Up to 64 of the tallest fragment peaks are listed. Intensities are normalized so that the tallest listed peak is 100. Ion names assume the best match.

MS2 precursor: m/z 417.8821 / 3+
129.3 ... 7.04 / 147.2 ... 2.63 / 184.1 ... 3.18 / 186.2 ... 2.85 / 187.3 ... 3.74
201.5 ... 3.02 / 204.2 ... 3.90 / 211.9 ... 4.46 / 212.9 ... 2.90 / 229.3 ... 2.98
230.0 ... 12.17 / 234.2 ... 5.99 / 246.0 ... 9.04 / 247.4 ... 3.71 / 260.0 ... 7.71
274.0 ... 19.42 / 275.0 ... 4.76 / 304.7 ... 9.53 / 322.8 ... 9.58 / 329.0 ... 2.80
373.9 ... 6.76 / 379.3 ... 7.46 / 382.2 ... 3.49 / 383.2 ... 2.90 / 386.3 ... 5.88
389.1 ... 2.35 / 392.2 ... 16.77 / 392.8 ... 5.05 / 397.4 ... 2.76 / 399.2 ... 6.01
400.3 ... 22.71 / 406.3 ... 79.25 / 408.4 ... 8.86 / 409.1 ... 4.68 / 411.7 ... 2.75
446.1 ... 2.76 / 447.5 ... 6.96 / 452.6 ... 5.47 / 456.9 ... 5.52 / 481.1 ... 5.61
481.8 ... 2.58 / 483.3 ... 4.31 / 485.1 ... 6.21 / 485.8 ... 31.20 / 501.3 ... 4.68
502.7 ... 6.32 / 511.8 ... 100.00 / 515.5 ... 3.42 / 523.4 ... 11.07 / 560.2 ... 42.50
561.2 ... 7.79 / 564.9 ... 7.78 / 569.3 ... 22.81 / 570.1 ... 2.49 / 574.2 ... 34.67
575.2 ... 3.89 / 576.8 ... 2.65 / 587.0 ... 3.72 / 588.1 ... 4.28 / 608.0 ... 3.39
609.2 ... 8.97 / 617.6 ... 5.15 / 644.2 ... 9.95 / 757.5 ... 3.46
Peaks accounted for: 230.0 (b2) | 274.0 (y5++) | 304.7 (b6++) | 322.8 (y6++) | 400.3 (y4-H2O) | 511.8 (y10++) | 560.2 (y11-H2O++) | 569.3 (y11++) | 608.0 (b6) | 644.2 (y6)
Possible identities:
* NDGAHLPELASK - 99%
Mods: none | Chemical formula: C53H86N16O19 | Monoisotopic mass: 1250.6255 Da | Precursor error: -0.8 ppm | Explained intensity: 38% | Cleavages seen: 4 of 11 | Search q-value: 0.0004 | Source protein: Carbon starvation protein CstA (C8U37_12813, A0A2T5I9I1) | Precursor neutral mass: 1250.624 Da | Order not shown by the fragments: G3-L6, E8-K12

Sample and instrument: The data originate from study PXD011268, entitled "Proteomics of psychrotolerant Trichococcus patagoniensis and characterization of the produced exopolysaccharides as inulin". The sample comes from Trichococcus patagoniensis. The protease used was trypsin. Spectra were acquired by CID fragmentation; the instrument was LTQ Orbitrap. Fragments were measured at unit resolution, so match them within 0.5 m/z.